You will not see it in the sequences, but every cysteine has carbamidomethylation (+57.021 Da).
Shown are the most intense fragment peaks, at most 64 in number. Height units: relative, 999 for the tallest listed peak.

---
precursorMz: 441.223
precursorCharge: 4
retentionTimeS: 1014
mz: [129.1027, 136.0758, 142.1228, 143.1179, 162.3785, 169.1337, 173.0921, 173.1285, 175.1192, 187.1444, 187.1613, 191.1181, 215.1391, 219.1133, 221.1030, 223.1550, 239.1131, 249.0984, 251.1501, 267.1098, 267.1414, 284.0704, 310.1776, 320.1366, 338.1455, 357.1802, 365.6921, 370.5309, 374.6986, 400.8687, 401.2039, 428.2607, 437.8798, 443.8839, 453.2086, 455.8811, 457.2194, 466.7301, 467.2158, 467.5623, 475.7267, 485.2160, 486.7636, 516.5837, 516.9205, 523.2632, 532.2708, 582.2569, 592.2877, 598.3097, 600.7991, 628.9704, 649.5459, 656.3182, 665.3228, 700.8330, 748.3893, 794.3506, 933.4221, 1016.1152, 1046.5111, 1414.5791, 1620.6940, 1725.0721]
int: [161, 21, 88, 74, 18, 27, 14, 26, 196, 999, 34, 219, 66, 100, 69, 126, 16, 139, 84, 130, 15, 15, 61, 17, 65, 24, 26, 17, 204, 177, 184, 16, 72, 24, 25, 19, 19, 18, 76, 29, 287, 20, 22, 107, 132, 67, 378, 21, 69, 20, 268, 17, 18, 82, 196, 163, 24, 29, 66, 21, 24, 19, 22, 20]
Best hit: TIFAEHISDECKRR
How sure: 0.70
Not ruled out: TIFAEHLSDECKRR, probability 0.25
Precursor neutral mass: 1760.863 Da
Fragment assignments (first sequence):
- 175.1192: y1+
- 187.1444: a2+
- 191.1181: int(FA-CO)
- 215.1391: b2+
- 219.1133: int(FA)
- 223.1550: int(HI-CO)
- 239.1131: int(EH-CO)
- 249.0984: int(EH-H2O)
- 251.1501: int(HI)
- 267.1098: int(EH)
- 310.1776: y4++
- 320.1366: int(AEH-H2O)
- 338.1455: int(AEH)
- 365.6921: y5-H2O++
- 374.6986: y5++
- 400.8687: y9+++
- 401.2039: y9+++ isotope
- 443.8839: y10+++
- 453.2086: int(HISD)
- 467.2158: y7-NH3++
- 467.5623: y11+++
- 475.7267: y7++
- 485.2160: int(FAEH)
- 516.5837: y12+++
- 516.9205: y12+++ isotope
- 523.2632: y8-H2O++
- 532.2708: y8++
- 592.2877: y9-NH3++
- 600.7991: y9++
- 656.3182: y10-H2O++
- 665.3228: y10++
- 700.8330: y11++
- 748.3893: y5+
- 933.4221: y7-NH3+
- 1046.5111: y8-NH3+

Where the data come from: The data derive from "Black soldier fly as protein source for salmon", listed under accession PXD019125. Organism of origin: Salmo salar. The study tested how diets with graded levels of black soldier fly larvae meal or paste, replacing part of the protein of a fishmeal and plant protein control diet, affect gut health, immune response and the skin mucus proteome of pre-smolt Atlantic salmon. Seven diets (two controls, three larvae meal levels, two larvae paste levels) were fed to triplicate tanks for seven weeks, and skin mucus from three fish per diet was analysed by label-free proteomics. Sample conditions: material: skin mucus; time: 7 weeks of feeding. Enzyme: trypsin. Data were collected with HCD fragmentation on Q Exactive.